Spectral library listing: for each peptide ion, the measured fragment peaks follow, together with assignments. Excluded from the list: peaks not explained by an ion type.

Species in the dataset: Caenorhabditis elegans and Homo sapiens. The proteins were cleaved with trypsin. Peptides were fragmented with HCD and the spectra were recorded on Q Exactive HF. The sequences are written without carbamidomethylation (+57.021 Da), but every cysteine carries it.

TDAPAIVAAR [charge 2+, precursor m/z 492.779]
```text
70.066; 51.75 imm(P)
72.081; 53.65 imm(V)
74.061; 31.30 a1+
86.097; 100.00 imm(L/I)
112.087; 11.17 imm(R-NH3)
175.119; 39.00 y1+
189.087; 22.26 a2+
199.071; 10.55 b2-H2O+
217.082; 87.39 b2+
240.135; 11.56 internal-APA
282.182; 13.01 internal-PAI
349.221; 38.77 y7++
416.262; 28.98 y4+
529.347; 34.27 y5+
600.383; 36.99 y6+
697.437; 64.08 y7+
768.472; 14.21 y8+
```
Probability correct: 99%

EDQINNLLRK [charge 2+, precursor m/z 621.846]
```text
86.097; 91.84 imm(L/I)
101.072; 66.22 imm(Q)
102.056; 26.28 a1+
129.103; 64.07 y1-H2O+
130.087; 23.86 y1-NH3+
147.113; 44.93 y1+
214.155; 10.22 internal-QI-CO
217.082; 9.35 a2+
227.067; 34.18 b2-H2O+
242.150; 9.10 internal-QI
244.093; 43.46 internal-DQ
245.077; 10.20 b2+
303.214; 25.81 y2+
342.176; 8.49 internal-INN
355.125; 60.52 b3-H2O+
373.135; 44.37 b3+
416.301; 16.08 y3+
491.296; 28.48 y8-NH3++
499.808; 9.98 y8++
529.385; 16.38 y4+
612.845; 26.25 p-H2O++
643.426; 24.96 y5+
740.443; 29.87 y6-NH3+
757.470; 100.00 y6+
870.552; 46.13 y7+
998.616; 11.66 y8+
```
Probability correct: 99%

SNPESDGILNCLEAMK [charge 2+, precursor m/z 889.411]
```text
129.103; 71.52 y1-H2O+
130.087; 54.83 y1-NH3+
147.113; 91.59 y1+
185.056; 16.04 b2-NH3+
202.082; 54.68 b2+
278.154; 24.44 y2+
314.136; 36.09 internal-PES
349.192; 40.79 y3+
388.166; 13.23 internal-LNC
411.149; 40.65 b4-NH3+
429.160; 50.68 internal-PESD
478.235; 23.67 y4+
486.182; 14.52 internal-PESDG
591.311; 15.63 y5+
599.267; 24.91 internal-PESDGI
751.348; 23.58 y6+
788.875; 34.93 y14++
865.392; 54.88 y7+
978.481; 100.00 y8+
1091.556; 12.28 y9+
1148.585; 39.93 y10+
1263.611; 29.63 y11+
1350.644; 65.96 y12+
1479.685; 24.70 y13+
```
Probability correct: 99%

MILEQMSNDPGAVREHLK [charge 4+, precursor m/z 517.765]
```text
147.113; 31.25 y1+
217.137; 52.29 a2+
228.135; 23.97 internal-GAV
245.132; 31.96 b2+
260.197; 14.62 y2+
317.109; 9.57 internal-SND
358.217; 12.61 b3+
371.192; 15.33 internal-LEQ
455.267; 7.17 y8++
487.263; 9.43 b4+
494.787; 8.73 y9-H2O++
503.793; 100.00 y9++
561.308; 8.77 y10++
615.315; 6.40 b5+
661.846; 14.37 y12++
909.526; 9.99 y8+
1006.579; 20.41 y9+
```
Probability correct: 99%

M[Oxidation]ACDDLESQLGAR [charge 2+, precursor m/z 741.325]
```text
102.055; 43.63 imm(E)
133.043; 32.07 imm(C(cam))
155.081; 55.68 b2-CH4SO+
175.119; 65.23 y1+
191.085; 100.00 a2+
219.079; 42.11 b2+
303.177; 56.37 y3+
344.144; 61.90 internal-DDL
416.262; 32.98 y4+
631.353; 85.02 y6+
760.399; 78.80 y7+
873.479; 60.27 y8+
988.498; 50.80 y9+
1103.537; 92.84 y10+
1263.551; 60.31 y11+
```
Probability correct: 99%